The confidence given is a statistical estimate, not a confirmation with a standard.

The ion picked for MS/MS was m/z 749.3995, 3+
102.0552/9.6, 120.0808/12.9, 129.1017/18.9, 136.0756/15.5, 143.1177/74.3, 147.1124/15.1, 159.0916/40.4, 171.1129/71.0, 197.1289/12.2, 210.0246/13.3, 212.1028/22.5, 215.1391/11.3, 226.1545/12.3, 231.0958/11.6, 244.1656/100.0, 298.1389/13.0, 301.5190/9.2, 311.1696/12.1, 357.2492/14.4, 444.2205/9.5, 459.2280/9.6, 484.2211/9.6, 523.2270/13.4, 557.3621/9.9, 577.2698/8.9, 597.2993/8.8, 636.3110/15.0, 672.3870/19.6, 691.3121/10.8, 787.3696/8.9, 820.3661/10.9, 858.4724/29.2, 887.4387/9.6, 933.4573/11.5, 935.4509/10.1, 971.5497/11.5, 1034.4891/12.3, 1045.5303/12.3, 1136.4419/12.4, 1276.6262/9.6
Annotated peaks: y1 +K at 147.1124, y2 +P at 244.1656, y3 +I at 357.2492, y5 +TV at 557.3621, y6 +D at 672.3870, y7 +W at 858.4724, y8 +L at 971.5497, b2 +GL at 171.1129, b10 at 1045.5303, y1-18 at 129.1017, y2-18 at 226.1545, b16-17^2 at 887.4387, a2 at 143.1177, LT-18 internal at 197.1289, PN internal at 212.1028, LT internal at 215.1391, TE internal at 231.0958, PNLHD internal at 577.2698, PNLHDN internal at 691.3121, imm. E at 102.0552, imm. W at 159.0916
Interpretation: GLAPNLHDNLTELWDTVIPK (fairly high, 90%)
Mods: none | Elemental formula: C102H160N26O31 | Theoretical neutral mass: 2245.1743 Da | Precursor mass error: +1.1 ppm | Backbone bonds with an ion: 9 of 19 | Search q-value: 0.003 | From protein: Maestro heat-like repeat-containing protein family member 1 (DPMN_177843, A0A9D4IM11) | Protein positions: 576-595 | Neutral mass: 2245.177 Da | Residues the ladder does not order: G1-L2, A3-L10, T11-E12, T16-V17

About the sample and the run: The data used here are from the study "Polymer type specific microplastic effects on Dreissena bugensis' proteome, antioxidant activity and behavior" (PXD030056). The origin of the sample is Dreissena rostriformis bugensis. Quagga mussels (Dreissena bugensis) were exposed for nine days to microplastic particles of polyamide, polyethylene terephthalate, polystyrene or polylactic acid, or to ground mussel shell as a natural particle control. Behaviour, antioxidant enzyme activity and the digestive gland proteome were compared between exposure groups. Sample details: material: digestive gland. The proteins had been digested by trypsin. The measurements were made on Q Exactive HF-X.